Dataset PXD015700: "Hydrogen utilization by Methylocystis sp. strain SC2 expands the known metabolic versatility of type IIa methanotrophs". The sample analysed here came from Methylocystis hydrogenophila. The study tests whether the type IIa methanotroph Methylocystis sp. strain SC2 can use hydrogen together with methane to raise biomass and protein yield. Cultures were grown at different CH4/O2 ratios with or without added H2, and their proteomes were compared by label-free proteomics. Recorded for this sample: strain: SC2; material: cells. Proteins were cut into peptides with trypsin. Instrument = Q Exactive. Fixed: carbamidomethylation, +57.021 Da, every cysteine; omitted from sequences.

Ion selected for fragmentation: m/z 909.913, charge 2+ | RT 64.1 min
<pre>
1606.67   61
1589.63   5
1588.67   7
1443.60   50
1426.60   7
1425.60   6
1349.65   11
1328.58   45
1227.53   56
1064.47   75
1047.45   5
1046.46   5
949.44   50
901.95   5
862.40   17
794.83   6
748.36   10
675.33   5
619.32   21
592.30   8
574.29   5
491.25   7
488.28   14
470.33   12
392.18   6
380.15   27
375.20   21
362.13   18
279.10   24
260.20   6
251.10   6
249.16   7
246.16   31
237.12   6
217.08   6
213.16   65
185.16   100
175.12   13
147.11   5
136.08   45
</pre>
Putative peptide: VIYDTYDSNEMLEAR [0.99]
Mods: none
Chemical formula: C78H119N19O29S
Bonds covered: 13 of 14
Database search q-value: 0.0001
Ion assignments: 136.08 [imm. Y]; 175.12 [y1]; 185.16 [a2]; 213.16 [b2]; 217.08 [int(DT)]; 246.16 [y2]; 251.10 [int(YD-CO)]; 279.10 [int(YD)]; 362.13 [int(YDT-H2O)]; 375.20 [y3]; 380.15 [int(YDT)]; 392.18 [int(IYD)]; 488.28 [y4]; 491.25 [b4]; 574.29 [b5-H2O]; 592.30 [b5]; 619.32 [y5]; 748.36 [y6]; 794.83 [y13-H2O^2]; 862.40 [y7]; 949.44 [y8]; 1046.46 [y9-H2O]; 1064.47 [y9]; 1227.53 [y10]; 1328.58 [y11]; 1425.60 [y12-H2O]; 1426.60 [y12-H2O 13C]; 1443.60 [y12]; 1588.67 [y13-H2O]; 1606.67 [y13]